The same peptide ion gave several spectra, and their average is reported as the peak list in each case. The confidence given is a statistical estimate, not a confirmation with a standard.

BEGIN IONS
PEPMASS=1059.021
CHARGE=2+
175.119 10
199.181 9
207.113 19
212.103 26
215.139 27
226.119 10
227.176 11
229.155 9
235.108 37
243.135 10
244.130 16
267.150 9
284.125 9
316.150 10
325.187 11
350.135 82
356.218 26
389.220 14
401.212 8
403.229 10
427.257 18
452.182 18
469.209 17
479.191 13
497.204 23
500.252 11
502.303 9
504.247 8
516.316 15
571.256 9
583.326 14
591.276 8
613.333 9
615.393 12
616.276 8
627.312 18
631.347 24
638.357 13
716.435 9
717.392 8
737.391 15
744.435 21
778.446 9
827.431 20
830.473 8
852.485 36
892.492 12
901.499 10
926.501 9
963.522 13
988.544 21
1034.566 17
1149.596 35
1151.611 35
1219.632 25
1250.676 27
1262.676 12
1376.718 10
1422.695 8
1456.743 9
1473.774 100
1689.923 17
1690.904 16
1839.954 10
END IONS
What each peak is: a2 (207.113); b2 (235.108); int PNI (325.187); b3 (350.135); y4 (403.229); a4 (469.209); b4-H2O (479.191); b4 (497.204); y5 (516.316); y14++ (737.391); y7 (778.446); y8 (892.492); y9 (963.522); y10 (1034.566); y11 (1149.596); y12 (1262.676); y13 (1376.718); y14-NH3 (1456.743); y14 (1473.774)
Sequence: SFDFFPNIDAANYVLNAAK
Estimated confidence: firm, 99%
Modifications: none | Elemental formula: C99H141N23O29 | Monoisotopic mass: 2116.0266 Da | Intensity explained: 41% | Bond coverage: 13 of 18 | Order not fixed by the main ion series: S1-F2, Y13-V14, N16-K19

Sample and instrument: The sample under study is from Escherichia coli. The data were collected using HCD fragmentation.